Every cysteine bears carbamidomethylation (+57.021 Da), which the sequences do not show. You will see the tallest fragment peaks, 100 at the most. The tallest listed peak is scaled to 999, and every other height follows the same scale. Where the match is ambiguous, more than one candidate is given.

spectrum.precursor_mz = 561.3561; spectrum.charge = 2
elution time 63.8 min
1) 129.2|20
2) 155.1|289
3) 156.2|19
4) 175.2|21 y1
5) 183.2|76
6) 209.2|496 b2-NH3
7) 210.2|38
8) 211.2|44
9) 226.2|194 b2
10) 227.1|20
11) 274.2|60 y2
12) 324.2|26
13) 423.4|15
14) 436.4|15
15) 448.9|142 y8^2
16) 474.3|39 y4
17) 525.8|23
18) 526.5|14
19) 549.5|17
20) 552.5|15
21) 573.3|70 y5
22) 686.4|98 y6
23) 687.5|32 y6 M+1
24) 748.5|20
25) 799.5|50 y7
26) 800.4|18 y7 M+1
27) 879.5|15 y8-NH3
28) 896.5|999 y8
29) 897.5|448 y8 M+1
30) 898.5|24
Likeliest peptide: [Delta:H(2)C(2)]-AKPLLVAEVR
Confidence: 0.70
Other possibilities: none found
Observed mass: 1120.698 Da

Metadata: The sample was taken from Danio rerio. Experimental condition: material: extracellular vesicles. Cleavage enzyme: trypsin. Fragmentation: HCD; instrument: LTQ Orbitrap. Fragment m/z values are accurate only to about 0.5.